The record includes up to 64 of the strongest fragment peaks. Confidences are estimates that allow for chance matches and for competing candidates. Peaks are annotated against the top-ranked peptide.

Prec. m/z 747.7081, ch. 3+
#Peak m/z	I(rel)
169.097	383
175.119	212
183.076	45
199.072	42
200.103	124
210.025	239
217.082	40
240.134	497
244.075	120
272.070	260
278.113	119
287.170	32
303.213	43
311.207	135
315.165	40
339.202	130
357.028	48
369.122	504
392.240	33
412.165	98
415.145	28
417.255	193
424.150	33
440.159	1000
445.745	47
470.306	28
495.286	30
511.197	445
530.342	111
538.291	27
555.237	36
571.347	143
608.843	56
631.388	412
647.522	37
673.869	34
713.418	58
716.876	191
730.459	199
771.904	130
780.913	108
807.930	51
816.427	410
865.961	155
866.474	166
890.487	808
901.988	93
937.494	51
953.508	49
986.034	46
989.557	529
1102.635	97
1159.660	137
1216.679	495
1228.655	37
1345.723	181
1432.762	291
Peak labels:
- y1, 175.119
- y2, 303.213
- y3, 417.255
- y4, 530.342
- y5, 631.388
- y6, 730.459
- y7, 890.487
- y7 2+, 445.745
- y8, 989.557
- y8 2+, 495.286
- y9, 1102.635
- y10, 1159.660
- y11, 1216.679
- y11 2+, 608.843
- y12, 1345.723
- y13, 1432.762
- y13 2+, 716.876
- y14 2+, 780.913
- y15 2+, 816.427
- y16 2+, 865.961
- b2, 272.070
- b3, 369.122
- b4, 440.159
- b5, 511.197
- y6-NH3, 713.418
- y14-H2O 2+, 771.904
- a2, 244.075
- a4, 412.165
- int(PA), 169.097
- int(SE-H2O), 199.072
- int(AQ), 200.103
- int(SE), 217.082
- int(PAA), 240.134
- int(PAAV), 339.202
Best hit: (-17.03)-QC(+57.02)PAAVAQSEGGLVC(+57.02)VTINKR (99%)
Calculated monoisotopic mass: 2240.1042 Da
Observed mass: 2240.102 Da

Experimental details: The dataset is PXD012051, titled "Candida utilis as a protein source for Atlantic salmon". Sample source (organism): Salmo salar. Proteins were proteolysed with trypsin. Measurements were performed with Q Exactive as the instrument.